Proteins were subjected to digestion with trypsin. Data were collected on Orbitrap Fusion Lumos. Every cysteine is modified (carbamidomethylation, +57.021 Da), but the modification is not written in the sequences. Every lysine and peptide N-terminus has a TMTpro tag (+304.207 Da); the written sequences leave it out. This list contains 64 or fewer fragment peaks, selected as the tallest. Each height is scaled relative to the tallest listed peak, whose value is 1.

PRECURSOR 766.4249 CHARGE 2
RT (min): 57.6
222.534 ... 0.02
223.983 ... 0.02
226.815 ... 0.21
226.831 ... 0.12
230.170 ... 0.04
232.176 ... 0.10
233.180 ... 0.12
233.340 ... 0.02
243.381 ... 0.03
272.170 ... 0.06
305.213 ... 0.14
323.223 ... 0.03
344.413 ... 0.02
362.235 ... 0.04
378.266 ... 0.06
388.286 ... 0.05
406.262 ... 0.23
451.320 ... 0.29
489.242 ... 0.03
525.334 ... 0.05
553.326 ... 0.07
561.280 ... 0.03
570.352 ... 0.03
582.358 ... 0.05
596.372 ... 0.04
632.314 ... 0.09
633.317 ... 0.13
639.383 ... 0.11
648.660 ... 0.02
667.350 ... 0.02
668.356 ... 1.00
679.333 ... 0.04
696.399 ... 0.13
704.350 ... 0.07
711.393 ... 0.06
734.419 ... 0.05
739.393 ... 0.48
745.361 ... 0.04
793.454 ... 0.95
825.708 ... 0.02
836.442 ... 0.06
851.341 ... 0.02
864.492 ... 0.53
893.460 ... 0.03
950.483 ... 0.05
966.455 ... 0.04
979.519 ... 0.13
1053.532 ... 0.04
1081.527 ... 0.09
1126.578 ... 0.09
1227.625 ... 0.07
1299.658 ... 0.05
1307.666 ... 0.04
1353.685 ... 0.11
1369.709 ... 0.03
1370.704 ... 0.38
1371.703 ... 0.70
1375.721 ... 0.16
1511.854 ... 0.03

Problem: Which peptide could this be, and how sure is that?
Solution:
  TFDAPGGMK: 0.99

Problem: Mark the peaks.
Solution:
  305.213 whole tag
  378.266 a1
  406.262 b1
  451.320 y1
  525.334 a2
  553.326 b2
  582.358 y2
  639.383 y3
  668.356 b3
  696.399 y4
  711.393 a4
  739.393 b4
  793.454 y5
  836.442 b5
  864.492 y6
  893.460 b6
  950.483 b7
  979.519 y7
  1053.532 a8
  1081.527 b8
  1126.578 y8

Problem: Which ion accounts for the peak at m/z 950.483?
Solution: The peak at m/z 950.483 is b7: the first 7 residues (TFDAPGG), charge 1+.

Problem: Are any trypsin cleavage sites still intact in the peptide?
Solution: None.

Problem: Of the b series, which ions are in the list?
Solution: b1, b2, b3, b4, b5, b6, b7 and b8.